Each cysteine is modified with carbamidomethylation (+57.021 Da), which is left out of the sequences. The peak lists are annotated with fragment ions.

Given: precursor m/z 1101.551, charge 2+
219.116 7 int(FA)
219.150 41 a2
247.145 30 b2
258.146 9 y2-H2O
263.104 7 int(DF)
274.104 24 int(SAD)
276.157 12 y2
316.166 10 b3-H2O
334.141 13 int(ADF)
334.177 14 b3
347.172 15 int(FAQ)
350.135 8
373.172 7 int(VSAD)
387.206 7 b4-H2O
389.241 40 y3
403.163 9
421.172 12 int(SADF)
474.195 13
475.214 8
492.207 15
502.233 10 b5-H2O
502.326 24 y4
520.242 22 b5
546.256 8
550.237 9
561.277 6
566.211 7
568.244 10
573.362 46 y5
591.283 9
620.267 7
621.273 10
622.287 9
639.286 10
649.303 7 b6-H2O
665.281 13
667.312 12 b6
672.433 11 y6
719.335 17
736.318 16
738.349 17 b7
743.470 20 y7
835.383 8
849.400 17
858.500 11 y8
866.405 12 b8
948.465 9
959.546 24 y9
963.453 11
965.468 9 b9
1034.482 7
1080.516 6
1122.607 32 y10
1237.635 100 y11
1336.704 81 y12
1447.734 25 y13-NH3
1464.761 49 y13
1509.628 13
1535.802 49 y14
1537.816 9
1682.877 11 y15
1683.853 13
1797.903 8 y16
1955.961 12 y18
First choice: FVSADFAQVDYTDAVAILEK
Match confidence: 0.99
Other contenders: none
Modifications: none; Elemental formula: C101H152N22O33; Theoretical neutral mass: 2201.0892 Da; Source protein: Asparagine--tRNA ligase (asnS, A0A7H8UJM9); Precursor neutral mass: 2201.087 Da; Stretches of unproven order: F1-V2, E19-K20

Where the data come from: This one is from Enterobacter cloacae. Sample details: strain: ATCC 23355; material: cell lysate; extract: streptavidin enrichment of click-labelled proteins. Cleaved with trypsin. MS instrument: Q Exactive Plus. Fragments with a clear isotope pattern were recalculated as singly charged ions.